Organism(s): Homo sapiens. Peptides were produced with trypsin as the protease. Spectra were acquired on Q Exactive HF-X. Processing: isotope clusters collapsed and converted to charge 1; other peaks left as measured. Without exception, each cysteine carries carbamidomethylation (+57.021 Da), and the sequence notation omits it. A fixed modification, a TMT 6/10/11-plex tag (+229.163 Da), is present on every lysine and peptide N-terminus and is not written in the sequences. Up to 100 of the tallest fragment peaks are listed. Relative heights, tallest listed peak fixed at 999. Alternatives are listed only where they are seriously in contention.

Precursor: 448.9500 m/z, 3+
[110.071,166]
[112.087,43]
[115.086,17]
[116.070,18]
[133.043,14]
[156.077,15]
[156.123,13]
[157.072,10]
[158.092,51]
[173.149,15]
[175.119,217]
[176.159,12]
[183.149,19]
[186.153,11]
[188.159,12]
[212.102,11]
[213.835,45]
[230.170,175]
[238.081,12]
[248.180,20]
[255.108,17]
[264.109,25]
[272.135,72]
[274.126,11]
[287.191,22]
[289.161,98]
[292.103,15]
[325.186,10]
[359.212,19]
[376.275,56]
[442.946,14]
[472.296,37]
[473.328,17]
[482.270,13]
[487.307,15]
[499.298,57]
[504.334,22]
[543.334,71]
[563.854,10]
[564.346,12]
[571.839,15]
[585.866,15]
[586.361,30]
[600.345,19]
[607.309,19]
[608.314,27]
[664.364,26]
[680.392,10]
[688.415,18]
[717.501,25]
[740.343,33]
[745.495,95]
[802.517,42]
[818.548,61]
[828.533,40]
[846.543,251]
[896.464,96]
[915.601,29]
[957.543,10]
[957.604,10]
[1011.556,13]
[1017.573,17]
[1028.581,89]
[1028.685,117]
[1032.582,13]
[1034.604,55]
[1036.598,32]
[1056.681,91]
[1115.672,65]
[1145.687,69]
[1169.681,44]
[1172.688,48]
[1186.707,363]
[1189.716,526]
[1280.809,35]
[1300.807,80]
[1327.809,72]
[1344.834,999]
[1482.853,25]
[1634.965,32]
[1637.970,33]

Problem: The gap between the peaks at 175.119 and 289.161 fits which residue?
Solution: With a residue mass of 114.043, asparagine (N) matches the gap of 114.042.

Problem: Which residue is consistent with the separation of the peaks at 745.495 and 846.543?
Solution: Here the gap is 101.048, a match for threonine (T) with its residue mass of 101.048.

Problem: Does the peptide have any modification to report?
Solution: None to report.

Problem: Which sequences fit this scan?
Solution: GTKTPINR - 0.99

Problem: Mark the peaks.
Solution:
| m/z | ion |
|---|---|
| 112.087 | imm. R-17 |
| 158.092 | y1-17 |
| 175.119 | y1 |
| 230.170 | cleaved tag |
| 272.135 | y2-17 |
| 287.191 | b1 |
| 289.161 | y2 |
| 325.186 | int(PIN) |
| 442.946 | precursor-18^3 |
| 482.270 | y4-17 |
| 499.298 | y4 |
| 585.866 | b7^2 |
| 600.345 | y5 |
| 717.501 | a3 |
| 745.495 | b3 |
| 818.548 | a4 |
| 828.533 | b4-18 |
| 846.543 | b4 |
| 957.604 | y6 |
| 1028.685 | a6 |
| 1056.681 | b6 |
| 1344.834 | precursor |